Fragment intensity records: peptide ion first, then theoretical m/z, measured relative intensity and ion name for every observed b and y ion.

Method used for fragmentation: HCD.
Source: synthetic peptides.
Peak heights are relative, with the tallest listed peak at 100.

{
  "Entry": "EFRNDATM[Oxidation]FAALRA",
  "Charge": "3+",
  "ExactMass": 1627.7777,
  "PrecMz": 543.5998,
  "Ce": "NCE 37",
  "peaks": {"246.156": [7, "y2"], "359.240": [26, "y3"], "417.691": [3, "b7^2"], "430.277": [92, "y4"], "433.219": [4, "b3"], "501.314": [90, "y5"], "547.262": [4, "b4"], "648.383": [100, "y6"], "662.289": [51, "b5"], "733.326": [27, "b6"], "795.418": [7, "y7"], "834.374": [22, "b7"], "981.409": [14, "b8"]}
}

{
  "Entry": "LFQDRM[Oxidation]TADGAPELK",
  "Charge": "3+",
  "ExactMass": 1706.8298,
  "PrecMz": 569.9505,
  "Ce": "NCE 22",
  "peaks": {"147.113": [1, "y1"], "243.650": [1, "y4^2"], "260.197": [7, "y2"], "261.160": [21, "b2"], "330.677": [1, "b5^2"], "365.193": [1, "y7^2"], "389.218": [3, "b3"], "404.195": [2, "b6^2"], "454.718": [7, "b7^2"], "486.292": [8, "y4"], "490.237": [12, "b8^2"], "524.753": [1, "y10^2"], "547.750": [11, "b9^2"], "557.329": [2, "y5"], "576.261": [2, "b10^2"], "602.803": [3, "y11^2"], "611.780": [3, "b11^2"], "614.351": [12, "y6"], "660.306": [18, "b12^2"], "660.317": [18, "y12^2"], "724.346": [100, "y13^2"], "729.378": [35, "y7"], "797.880": [23, "y14^2"], "800.415": [6, "y8"], "807.382": [1, "b6"], "901.463": [1, "y9"], "979.467": [1, "b8"], "1222.552": [1, "b11"]}
}

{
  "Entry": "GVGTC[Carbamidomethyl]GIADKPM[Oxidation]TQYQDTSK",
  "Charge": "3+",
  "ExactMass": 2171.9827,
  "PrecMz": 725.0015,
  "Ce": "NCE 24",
  "peaks": {"147.113": [2, "y1"], "157.097": [13, "b2"], "214.119": [6, "b3"], "315.166": [20, "b4"], "335.193": [6, "y3"], "475.197": [7, "b5"], "607.772": [8, "y10^2"], "645.302": [6, "b7"], "671.819": [10, "y11^2"], "716.340": [17, "b8"], "716.832": [10, "b14^2"], "729.332": [18, "y12^2"], "741.341": [4, "y6"], "764.851": [81, "y13^2"], "821.393": [22, "y14^2"], "831.367": [3, "b9"], "849.904": [100, "y15^2"], "929.919": [77, "y16^2"], "970.448": [4, "y8"], "980.443": [13, "y17^2"], "1008.954": [62, "y18^2"], "1214.536": [8, "y10"]}
}

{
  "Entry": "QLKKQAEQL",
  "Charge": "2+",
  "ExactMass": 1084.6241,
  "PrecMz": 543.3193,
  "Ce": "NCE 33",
  "peaks": {"132.102": [28, "y1"], "242.150": [100, "b2"], "260.160": [56, "y2"], "413.743": [42, "b7^2"], "477.772": [62, "b8^2"], "716.394": [27, "y6"], "826.478": [27, "b7"], "844.489": [86, "y7"]}
}